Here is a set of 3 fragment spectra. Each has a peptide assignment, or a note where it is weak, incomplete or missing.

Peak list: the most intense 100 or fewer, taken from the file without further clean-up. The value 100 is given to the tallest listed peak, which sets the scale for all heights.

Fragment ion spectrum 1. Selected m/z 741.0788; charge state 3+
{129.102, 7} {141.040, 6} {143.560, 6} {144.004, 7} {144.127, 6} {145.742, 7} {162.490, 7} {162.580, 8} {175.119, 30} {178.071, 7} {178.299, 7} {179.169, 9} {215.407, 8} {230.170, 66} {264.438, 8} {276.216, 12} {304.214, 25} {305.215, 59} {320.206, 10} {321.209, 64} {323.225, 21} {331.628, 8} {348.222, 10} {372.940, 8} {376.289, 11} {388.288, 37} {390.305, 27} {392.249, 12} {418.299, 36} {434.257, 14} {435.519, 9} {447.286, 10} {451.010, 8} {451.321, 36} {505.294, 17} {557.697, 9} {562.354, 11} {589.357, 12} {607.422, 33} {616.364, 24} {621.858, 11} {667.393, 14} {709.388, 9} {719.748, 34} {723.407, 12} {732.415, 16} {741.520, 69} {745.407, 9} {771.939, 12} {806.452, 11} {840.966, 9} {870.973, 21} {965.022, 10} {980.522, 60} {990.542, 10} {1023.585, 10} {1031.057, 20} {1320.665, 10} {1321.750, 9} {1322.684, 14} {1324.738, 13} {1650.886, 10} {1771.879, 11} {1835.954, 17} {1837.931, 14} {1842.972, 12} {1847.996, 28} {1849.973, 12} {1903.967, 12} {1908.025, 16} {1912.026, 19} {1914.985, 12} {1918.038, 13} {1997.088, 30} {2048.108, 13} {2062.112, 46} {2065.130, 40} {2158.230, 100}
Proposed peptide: unidentified

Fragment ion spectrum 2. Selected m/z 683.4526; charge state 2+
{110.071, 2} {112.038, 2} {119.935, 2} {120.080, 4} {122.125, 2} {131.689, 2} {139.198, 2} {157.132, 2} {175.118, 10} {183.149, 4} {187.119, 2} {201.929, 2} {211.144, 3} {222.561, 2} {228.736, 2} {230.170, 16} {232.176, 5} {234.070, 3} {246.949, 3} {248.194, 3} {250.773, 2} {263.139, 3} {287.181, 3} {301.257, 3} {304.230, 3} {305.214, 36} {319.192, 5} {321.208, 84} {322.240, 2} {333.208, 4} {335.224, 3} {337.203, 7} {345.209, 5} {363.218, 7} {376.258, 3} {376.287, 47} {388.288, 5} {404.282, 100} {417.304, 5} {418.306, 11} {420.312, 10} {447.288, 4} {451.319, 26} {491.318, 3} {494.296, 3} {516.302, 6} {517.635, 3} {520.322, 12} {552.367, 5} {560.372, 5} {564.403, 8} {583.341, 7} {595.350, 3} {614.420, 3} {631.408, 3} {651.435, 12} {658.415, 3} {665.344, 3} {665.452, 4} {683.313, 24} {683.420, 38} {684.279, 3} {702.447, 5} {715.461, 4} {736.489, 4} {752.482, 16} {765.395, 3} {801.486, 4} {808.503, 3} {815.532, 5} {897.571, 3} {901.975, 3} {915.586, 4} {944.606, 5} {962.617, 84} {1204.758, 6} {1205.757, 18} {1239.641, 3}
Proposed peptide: [+304.2071]-VPLTSLK[+304.2071] [low, 50%]; alternatively anything else [low, 50%]
Assigned peaks: 183.149: internal PL-CO, 211.144: internal PL, 305.214: intact tag, 376.287: a1+, 404.282: b1+, 451.319: y1+, 564.403: y2+, 614.420: b3+, 651.435: y3+, 715.461: b4+, 752.482: y4+, 897.571: b6-H2O+, 915.586: b6+, 944.606: y6-H2O+, 962.617: y6+

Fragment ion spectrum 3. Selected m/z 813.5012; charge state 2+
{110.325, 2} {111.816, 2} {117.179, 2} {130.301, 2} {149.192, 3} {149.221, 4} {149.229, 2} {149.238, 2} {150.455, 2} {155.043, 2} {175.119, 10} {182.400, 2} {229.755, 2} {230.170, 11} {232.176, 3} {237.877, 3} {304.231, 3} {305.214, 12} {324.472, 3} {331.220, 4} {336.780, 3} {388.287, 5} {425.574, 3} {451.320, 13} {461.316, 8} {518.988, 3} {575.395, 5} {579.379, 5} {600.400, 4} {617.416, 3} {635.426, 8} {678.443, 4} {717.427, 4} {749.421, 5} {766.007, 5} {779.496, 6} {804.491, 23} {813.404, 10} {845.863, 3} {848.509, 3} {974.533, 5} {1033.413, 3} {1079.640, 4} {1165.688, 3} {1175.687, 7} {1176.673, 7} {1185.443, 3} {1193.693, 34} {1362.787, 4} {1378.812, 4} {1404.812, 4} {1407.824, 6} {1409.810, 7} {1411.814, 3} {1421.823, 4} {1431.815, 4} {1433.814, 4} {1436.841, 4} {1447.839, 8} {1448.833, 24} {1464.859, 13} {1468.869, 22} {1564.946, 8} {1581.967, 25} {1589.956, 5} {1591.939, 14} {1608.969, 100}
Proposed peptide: [+304.2071]-RRTETVQK[+304.2071] [medium, 80%]; alternatively anything else [very low, 20%]
Assigned peaks: 305.214: intact tag, 451.320: y1+, 461.316: b1+, 579.379: y2+, 617.416: b2+, 678.443: y3+, 779.496: y4+, 804.491: p-H2O++, 1165.688: y7+, 1175.687: b7+

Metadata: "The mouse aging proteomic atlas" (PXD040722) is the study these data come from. Organism(s): Mus musculus. Proteomic atlas of aging across eight mouse tissues (aorta, brain, heart, kidney, liver, lung, gastrocnemius muscle, abdominal skin) from male mice aged 6, 15, 24 and 30 months, with 4 biological replicates per age. Whole-tissue lysates and, for five tissues, a low-soluble protein-enriched fraction were analysed with TMT16plex labelling, so each multiplexed run combines all ages. Cleaved with trypsin. MS used: Orbitrap Fusion Lumos.